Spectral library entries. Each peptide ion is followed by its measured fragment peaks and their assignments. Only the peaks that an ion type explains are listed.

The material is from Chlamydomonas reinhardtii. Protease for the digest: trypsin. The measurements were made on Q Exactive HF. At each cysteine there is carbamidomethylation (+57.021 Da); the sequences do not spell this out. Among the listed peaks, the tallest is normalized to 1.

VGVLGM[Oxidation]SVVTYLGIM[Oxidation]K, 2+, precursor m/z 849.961
(129.102, 0.046) a2
(136.076, 0.026) immonium Y
(147.113, 0.025) y1
(157.097, 0.031) b2
(230.150, 0.035) y2-CH4SO
(256.165, 0.200) b3
(294.147, 0.125) y2
(400.256, 0.101) y4-CH4SO
(407.230, 0.020) y3
(464.256, 0.269) y4
(509.307, 0.058) b6-CH4SO
(577.336, 0.172) y5
(596.337, 0.049) b7-CH4SO
(642.328, 0.064) b7-H2O
(740.398, 0.094) y6
(759.404, 0.058) b8
(777.449, 0.275) y7-CH4SO
(841.447, 0.233) y7
(876.511, 0.413) y8-CH4SO
(940.511, 0.666) y8
(975.591, 0.148) y9-CH4SO
(1062.620, 0.339) y10-CH4SO
(1126.611, 0.311) y10
(1266.669, 1.000) y12-CH4SO
Reliability: secure

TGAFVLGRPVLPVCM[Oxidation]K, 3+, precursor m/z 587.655
(120.081, 0.187) immonium F
(129.102, 0.077) y1-H2O
(130.086, 0.034) y1-NH3
(131.082, 0.061) a2
(147.113, 0.074) y1
(159.077, 0.408) b2
(212.103, 0.039) b3-H2O
(230.114, 0.442) b3
(230.149, 0.090) y2-CH4SO
(276.136, 0.092) y2-H2O
(294.149, 0.120) y2
(327.214, 0.062) internal LGR
(349.189, 0.164) a4
(357.160, 0.119) internal PVC
(377.183, 0.113) b4
(390.181, 0.388) y3-CH4SO
(454.178, 0.142) y3
(611.363, 1.000) y11-CH4SO 2+
(643.361, 0.441) y11 2+
(650.301, 0.604) y5
(660.896, 0.950) y12-CH4SO 2+
(692.895, 0.346) y12 2+
(734.428, 0.433) y13-CH4SO 2+
(766.429, 0.323) y13 2+
(798.456, 0.109) y7-CH4SO
(895.505, 0.354) y8-CH4SO
Reliability: secure